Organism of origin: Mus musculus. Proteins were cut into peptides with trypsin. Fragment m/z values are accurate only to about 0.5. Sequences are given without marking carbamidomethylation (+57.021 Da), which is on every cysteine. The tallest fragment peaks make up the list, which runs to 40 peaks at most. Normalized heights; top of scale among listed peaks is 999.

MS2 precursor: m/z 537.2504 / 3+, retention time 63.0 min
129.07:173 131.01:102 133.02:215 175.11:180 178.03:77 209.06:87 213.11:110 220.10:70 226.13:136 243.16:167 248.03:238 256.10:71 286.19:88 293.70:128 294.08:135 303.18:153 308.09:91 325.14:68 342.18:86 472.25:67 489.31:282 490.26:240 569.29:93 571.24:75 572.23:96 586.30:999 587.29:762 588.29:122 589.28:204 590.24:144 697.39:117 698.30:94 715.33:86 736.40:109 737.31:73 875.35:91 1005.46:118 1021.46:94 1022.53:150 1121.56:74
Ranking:
* SCNKVFCQPWQR	0.99
PTMs: only the fixed ones | Monoisotopic mass: 1608.7290 Da | Precursor error: +0.3 ppm | Cleavages seen: 7 of 11 | Protein: Complement factor I (Cfi, Q61129) | Protein positions: 45-56 | Species: Mus musculus | Observed mass: 1608.729 Da | Residues the ladder does not order: S1-C2, N3-V5, C7-Q8
Identified fragments: 175.11 = y1; 220.10 = a2; 248.03 = b2; 286.19 = y2-NH3; 293.70 = y4++; 303.18 = y2; 489.31 = y3; 569.29 = y4-NH3; 571.24 = b5-H2O; 572.23 = b5-NH3; 586.30 = y4; 589.28 = b5; 697.39 = y5-NH3; 736.40 = b6; 1021.46 = y7; 1121.56 = b9